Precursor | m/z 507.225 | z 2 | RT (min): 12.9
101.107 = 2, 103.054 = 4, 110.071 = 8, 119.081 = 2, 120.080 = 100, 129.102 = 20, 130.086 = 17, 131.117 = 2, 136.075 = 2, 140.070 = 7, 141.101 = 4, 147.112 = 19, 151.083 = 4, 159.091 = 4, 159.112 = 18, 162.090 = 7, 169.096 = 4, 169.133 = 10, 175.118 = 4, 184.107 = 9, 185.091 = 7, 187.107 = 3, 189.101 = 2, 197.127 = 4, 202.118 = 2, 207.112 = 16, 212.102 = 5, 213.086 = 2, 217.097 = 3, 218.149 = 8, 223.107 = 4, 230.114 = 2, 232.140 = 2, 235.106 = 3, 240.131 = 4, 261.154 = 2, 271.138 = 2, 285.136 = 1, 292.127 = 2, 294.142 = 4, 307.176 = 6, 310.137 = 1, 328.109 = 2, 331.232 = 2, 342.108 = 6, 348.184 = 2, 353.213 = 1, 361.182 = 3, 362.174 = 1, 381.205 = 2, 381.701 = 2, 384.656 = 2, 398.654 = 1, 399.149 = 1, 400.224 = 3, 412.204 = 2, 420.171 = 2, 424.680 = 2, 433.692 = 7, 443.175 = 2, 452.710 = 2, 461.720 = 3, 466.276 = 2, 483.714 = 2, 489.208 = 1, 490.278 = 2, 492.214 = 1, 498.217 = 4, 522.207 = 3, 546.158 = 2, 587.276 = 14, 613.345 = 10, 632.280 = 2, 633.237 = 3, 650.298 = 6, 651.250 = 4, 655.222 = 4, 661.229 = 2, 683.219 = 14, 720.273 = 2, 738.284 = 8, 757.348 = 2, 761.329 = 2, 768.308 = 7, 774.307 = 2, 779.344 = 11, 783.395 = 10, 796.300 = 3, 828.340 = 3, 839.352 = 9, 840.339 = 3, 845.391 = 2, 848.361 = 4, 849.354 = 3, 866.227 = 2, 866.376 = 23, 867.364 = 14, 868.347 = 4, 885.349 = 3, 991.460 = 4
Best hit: FSEC[Carbamidomethyl]HLAK, carrying a sodium ion in place of a proton (+21.982 Da) at an undetermined site [probable]
Peak labels: imm. F 120.080, y7 866.376, y1-18 129.102, y1 147.112, y1-17 130.086, a2 207.112, b5 683.219, y6 779.344, imm. H 110.071, y2 218.149, a6 768.308, y7(2+) 433.692, y7-18 848.361, a5 655.222, precursor-18(2+) 498.217, b6 796.300, b2-18 217.097, b2 235.106, y7-17 849.354, y6-18 761.329, y3 331.232, b4 546.158, imm. K 101.107, b6(2+) 398.654

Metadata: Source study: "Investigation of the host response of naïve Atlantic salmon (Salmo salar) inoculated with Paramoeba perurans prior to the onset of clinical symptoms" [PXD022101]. This sample is of Salmo salar origin. Sample details: material: blood serum. Proteins were digested with trypsin. Fragmentation was carried out by HCD, with Q Exactive as the instrument.